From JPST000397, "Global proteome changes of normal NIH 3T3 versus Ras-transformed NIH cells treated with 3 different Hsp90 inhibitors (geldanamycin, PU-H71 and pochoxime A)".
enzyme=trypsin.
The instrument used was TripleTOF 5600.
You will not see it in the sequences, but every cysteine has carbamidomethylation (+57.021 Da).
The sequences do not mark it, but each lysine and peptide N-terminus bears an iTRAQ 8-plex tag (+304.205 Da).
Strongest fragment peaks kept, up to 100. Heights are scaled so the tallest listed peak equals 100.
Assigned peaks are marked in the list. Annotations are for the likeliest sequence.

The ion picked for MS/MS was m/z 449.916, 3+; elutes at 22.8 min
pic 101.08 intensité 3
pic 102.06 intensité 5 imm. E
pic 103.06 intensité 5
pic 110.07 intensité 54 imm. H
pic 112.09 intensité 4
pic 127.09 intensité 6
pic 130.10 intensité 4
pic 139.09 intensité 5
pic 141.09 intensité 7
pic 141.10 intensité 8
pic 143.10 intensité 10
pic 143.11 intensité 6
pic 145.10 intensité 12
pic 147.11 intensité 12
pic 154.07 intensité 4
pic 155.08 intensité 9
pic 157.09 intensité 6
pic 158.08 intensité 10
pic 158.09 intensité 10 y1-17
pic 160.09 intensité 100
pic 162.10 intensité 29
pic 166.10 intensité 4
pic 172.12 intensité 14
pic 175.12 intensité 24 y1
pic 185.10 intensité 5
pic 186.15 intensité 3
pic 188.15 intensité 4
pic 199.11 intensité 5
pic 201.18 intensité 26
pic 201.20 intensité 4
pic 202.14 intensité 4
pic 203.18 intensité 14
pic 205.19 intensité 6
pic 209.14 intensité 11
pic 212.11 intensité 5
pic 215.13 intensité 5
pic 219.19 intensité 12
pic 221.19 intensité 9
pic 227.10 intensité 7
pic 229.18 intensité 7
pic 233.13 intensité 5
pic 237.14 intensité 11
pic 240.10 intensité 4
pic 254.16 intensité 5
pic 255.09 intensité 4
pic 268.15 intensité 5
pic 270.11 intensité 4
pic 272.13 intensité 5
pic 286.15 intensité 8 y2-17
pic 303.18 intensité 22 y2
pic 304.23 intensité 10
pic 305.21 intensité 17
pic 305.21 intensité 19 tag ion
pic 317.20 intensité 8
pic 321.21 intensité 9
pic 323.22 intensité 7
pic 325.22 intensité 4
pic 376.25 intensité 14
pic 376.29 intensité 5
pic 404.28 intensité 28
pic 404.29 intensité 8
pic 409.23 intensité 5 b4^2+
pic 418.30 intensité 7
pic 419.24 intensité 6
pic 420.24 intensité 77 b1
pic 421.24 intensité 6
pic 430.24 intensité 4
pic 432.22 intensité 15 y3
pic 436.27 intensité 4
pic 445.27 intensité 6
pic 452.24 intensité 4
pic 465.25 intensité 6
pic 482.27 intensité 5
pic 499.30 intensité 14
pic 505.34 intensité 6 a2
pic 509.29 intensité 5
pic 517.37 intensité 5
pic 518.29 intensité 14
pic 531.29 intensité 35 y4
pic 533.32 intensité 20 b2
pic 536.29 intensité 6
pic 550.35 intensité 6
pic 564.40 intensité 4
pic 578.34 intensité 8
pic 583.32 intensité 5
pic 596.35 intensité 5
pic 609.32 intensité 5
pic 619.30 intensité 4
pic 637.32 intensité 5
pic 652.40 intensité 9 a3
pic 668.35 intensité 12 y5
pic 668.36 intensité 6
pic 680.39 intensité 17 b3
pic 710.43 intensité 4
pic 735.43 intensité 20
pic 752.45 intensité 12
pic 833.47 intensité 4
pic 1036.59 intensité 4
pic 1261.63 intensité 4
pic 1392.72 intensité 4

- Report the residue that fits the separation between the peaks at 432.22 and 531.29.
  The distance between the peaks is 99.07, which fits the residue mass of valine (V), 99.07.

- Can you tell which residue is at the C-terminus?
  Arginine (R)

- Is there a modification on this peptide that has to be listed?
  Negative.

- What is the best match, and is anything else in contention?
  DLFHVEQR
P(correct): 0.99
Close rivals: n/a

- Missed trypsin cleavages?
  Count: 0.